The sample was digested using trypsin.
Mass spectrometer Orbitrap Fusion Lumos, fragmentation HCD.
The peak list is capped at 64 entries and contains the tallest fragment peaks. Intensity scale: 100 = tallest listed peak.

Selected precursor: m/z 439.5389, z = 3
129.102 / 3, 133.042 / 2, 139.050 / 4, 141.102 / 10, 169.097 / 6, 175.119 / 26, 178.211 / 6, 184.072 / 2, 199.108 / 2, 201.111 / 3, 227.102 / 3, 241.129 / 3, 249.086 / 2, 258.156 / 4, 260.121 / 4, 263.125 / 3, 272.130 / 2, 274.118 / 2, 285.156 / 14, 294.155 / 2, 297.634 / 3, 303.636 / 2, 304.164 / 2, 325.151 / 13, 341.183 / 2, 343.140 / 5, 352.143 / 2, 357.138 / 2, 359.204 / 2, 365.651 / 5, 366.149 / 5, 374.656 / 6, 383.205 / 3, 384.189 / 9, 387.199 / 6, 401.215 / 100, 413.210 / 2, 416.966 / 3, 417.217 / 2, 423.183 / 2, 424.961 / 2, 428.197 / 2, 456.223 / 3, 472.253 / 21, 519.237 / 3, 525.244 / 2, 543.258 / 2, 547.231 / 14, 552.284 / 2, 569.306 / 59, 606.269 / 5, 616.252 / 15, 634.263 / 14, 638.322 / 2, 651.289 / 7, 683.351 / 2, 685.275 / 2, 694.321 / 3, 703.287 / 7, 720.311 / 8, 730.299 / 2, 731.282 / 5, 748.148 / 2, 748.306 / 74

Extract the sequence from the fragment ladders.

Precursor (3+) at m/z 439.5389: neutral mass 1315.595 Da.

y ladder, starting at 19.018 for water plus a proton, read from the C-terminus:
y1 175.119: +156.101 = R
y2 304.164: +129.045 = E
y3 401.215: +97.051 = P
y4 472.253: +71.038 = A
y5 569.306: +97.053 = P
y6 683.351: +114.045 = N
Delta (MH+ - last y): 633.25 = an unread stretch

The b ladder begins at 1.007 (a proton) and is read from the N-terminus:
b2 258.156: +257.149 = a gap, perhaps E + K, or R + T
b3 387.199: +129.043 = E
b4 547.231: +160.032 = C(+57.02)
b5 634.263: +87.032 = S
b6 748.306: +114.043 = N

Together the steps give <gap 257.149>EC(cam)SNPAPER, with each open stretch written as its mass.

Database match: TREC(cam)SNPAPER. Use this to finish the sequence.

TR accounts for the 257.149 gap (calc. 257.149).
Calculated mass 1315.594 Da; observed 1315.595 Da.

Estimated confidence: secure, 99%
Fragment assignments:
175.119,y1
304.164,y2
401.215,y3
201.111,y3 2+
472.253,y4
569.306,y5
285.156,y5 2+
683.351,y6
258.156,b2
387.199,b3
547.231,b4
274.118,b4 2+
634.263,b5
748.306,b6
374.656,b6 2+
423.183,b7 2+
383.205,y3-H2O
384.189,y3-NH3
552.284,y5-NH3
241.129,b2-NH3
616.252,b5-H2O
730.299,b6-H2O
731.282,b6-NH3
365.651,b6-H2O 2+
359.204,a3
519.237,a4
606.269,a5
720.311,a6
141.102,internal PA-CO
169.097,internal PA
199.108,internal PE-CO
227.102,internal PE
133.042,imm(C(cam))